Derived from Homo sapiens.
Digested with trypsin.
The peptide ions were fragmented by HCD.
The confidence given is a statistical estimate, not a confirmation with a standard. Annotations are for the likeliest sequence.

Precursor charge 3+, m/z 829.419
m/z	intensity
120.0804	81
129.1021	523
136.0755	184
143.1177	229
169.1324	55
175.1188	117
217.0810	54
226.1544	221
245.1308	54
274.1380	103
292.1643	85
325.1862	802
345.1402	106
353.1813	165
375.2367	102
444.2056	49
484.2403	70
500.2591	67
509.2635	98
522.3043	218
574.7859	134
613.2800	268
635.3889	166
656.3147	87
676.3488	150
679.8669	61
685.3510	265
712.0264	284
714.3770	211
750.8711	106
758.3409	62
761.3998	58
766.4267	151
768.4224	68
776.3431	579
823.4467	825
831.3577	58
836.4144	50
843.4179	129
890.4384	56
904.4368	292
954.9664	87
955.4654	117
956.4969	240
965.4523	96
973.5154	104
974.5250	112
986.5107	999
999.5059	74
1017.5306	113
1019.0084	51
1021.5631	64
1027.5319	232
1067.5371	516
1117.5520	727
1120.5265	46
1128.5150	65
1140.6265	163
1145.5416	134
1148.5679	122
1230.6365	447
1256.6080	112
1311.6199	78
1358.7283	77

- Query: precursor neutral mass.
  That works out to 2485.235 Da: (m/z − 1.00728) × 3.

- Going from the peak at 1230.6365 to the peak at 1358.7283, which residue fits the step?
  gap=128.0918; residue=lysine (K); residue mass=128.0950

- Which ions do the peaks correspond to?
  y1 +R (175.1188); y3 +SI (375.2367); y4 +F (522.3043); y5 +L (635.3889); y6 +M (766.4267); y7 +G (823.4467); y8 +Y (986.5107); y9 +M (1117.5520); y10 +L (1230.6365); y11 +K (1358.7283); y11^2+ (679.8669); y12^2+ +Y (761.3998); y14^2+ +EE (890.4384); y15^2+ +E (954.9664); y16^2+ +K (1019.0084); y17^2+ +P (1067.5371); b4 (353.1813); b8 (836.4144); b9 +E (965.4523); b10 +Y (1128.5150); b11 +K (1256.6080); b12^2+ +L (685.3510); b13^2+ +M (750.8711); b12-18^2+ (676.3488); a4 (325.1862); int PK (226.1544); int LM (245.1308); int YK (292.1643); int PKEE (484.2403); int PKEEE (613.2800); int PKEEEY (776.3431); immonium F (120.0804); immonium Y (136.0755); y15^2+ 13C (955.4654)

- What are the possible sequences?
  (pyro)-QAGIPKEEEYKLMYGMLFSIR, probability 0.99

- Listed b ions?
  b4, b8, b9, b10, b11, b12 and b13.